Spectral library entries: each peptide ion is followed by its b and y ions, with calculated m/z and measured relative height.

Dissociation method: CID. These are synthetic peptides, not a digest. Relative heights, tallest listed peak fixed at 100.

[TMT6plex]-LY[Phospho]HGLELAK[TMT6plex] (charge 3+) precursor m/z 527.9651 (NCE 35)
```text
362.18/9.0 b3(2+)
376.28/26.0 y1
390.69/24.0 b4(2+)
447.31/71.0 y2
498.81/1.0 y7(2+)
511.75/100.0 b6(2+)
560.40/29.0 y3
568.29/30.0 b7(2+)
603.81/23.0 b8(2+)
689.44/22.0 y4
723.34/7.0 b3
780.36/2.0 b4
802.52/2.0 y5
859.55/2.0 y6
893.45/2.0 b5
```

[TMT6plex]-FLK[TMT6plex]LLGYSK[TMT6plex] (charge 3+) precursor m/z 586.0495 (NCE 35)
```text
376.28/7.0 y1
377.24/9.0 b1
424.29/31.0 b3(2+)
463.31/15.0 y2
480.84/63.0 b4(2+)
490.32/5.0 b2
537.38/100.0 b5(2+)
565.89/30.0 b6(2+)
626.37/12.0 y3
633.91/14.0 y7(2+)
647.42/16.0 b7(2+)
683.39/61.0 y4
690.94/33.0 b8(2+)
796.48/19.0 y5
847.58/2.0 b3
909.56/8.0 y6
960.66/2.0 b4
1073.75/1.0 b5
```

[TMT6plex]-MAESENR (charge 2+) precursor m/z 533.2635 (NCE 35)
```text
175.12/9.0 y1
289.16/71.0 y2
361.21/13.0 b1
418.20/3.0 y3
432.25/16.0 b2
505.24/42.0 y4
561.29/46.0 b3
634.28/6.0 y5
648.32/20.0 b4
705.32/23.0 y6
777.37/100.0 b5
891.41/24.0 b6
```

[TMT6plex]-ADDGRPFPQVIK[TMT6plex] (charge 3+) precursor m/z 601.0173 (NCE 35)
```text
301.21/2.0 b1
358.75/2.0 y4(2+)
372.70/7.0 b5(2+)
376.28/7.0 y1
407.27/5.0 y5(2+)
416.23/12.0 b2
480.81/2.0 y6(2+)
489.36/9.0 y2
494.76/3.0 b7(2+)
531.26/43.0 b3
543.28/1.0 b8(2+)
588.43/9.0 y3
607.31/2.0 b9(2+)
635.90/100.0 y9(2+)
656.85/2.0 b10(2+)
693.41/24.0 y10(2+)
713.39/5.0 b11(2+)
716.49/1.0 y4
744.38/1.0 b5
813.54/14.0 y5
1057.66/6.0 y7
```

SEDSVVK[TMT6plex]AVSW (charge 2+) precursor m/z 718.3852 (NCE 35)
```text
205.10/2.0 y1
292.13/46.0 y2
332.11/4.0 b3
391.20/10.0 y3
419.14/5.0 b4
459.78/3.0 y6(2+)
462.23/13.0 y4
487.77/10.0 b7(2+)
509.32/4.0 y7(2+)
518.21/12.0 b5
523.29/45.0 b8(2+)
572.82/92.0 b9(2+)
610.35/6.0 y9(2+)
616.34/100.0 b10(2+)
617.28/70.0 b6
819.49/27.0 y5
918.56/31.0 y6
974.54/34.0 b7
1017.63/3.0 y7
1045.57/25.0 b8
1104.66/1.0 y8
1144.64/97.0 b9
1231.67/7.0 b10
```

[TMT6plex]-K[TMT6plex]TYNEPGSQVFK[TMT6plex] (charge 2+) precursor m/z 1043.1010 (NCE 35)
```text
376.28/11.0 y1
523.34/25.0 y2
587.43/23.0 b1
622.41/12.0 y3
668.37/2.0 b8(2+)
688.48/8.0 b2
732.40/14.0 b9(2+)
750.47/5.0 y4
781.93/7.0 b10(2+)
837.50/9.0 y5
851.54/9.0 b3
855.47/4.0 b11(2+)
894.52/5.0 y6
965.58/59.0 b4
991.58/100.0 y7
1094.62/89.0 b5
1120.62/10.0 y8
1191.68/3.0 b6
1234.66/12.0 y9
1248.70/5.0 b7
1335.73/5.0 b8
1397.73/11.0 y10
1463.79/15.0 b9
1498.77/26.0 y11
1562.86/19.0 b10
1709.93/16.0 b11
```

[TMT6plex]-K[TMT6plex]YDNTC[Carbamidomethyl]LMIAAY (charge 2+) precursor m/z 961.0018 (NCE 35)
```text
587.43/1.0 b1
620.82/7.0 b6(2+)
677.37/37.0 b7(2+)
742.89/93.0 b8(2+)
799.43/87.0 b9(2+)
834.95/100.0 b10(2+)
865.52/11.0 b3
870.46/33.0 b11(2+)
1080.61/1.0 b5
1240.64/1.0 b6
1353.72/3.0 b7
1484.76/3.0 b8
```

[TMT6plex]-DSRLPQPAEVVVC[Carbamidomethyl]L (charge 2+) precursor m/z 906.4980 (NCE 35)
```text
292.13/3.0 y2
345.20/15.0 b1
391.20/1.0 y3
512.29/2.0 b7(2+)
547.81/5.0 b8(2+)
588.33/6.0 b3
589.34/2.0 y5
612.33/36.0 b9(2+)
661.87/69.0 b10(2+)
701.41/5.0 b4
711.40/100.0 b11(2+)
718.38/1.0 y6
734.40/1.0 y13(2+)
760.94/64.0 b12(2+)
798.47/3.0 b5
840.95/52.0 b13(2+)
886.47/5.0 y8
926.53/15.0 b6
1014.53/1.0 y9
1094.62/4.0 b8
1111.58/3.0 y10
1223.66/7.0 b9
1224.67/4.0 y11
1322.73/7.0 b10
1380.77/1.0 y12
1421.80/10.0 b11
1467.80/18.0 y13
1520.86/10.0 b12
```

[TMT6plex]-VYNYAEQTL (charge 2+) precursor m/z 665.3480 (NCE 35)
```text
233.15/33.3 y2
361.21/20.0 y3
490.25/13.3 y4
492.30/13.3 b2
561.29/6.7 y5
606.34/13.3 b3
724.35/6.7 y6
769.41/26.7 b4
838.39/6.7 y7
840.45/60.0 b5
969.49/80.0 b6
1097.55/100.0 b7
```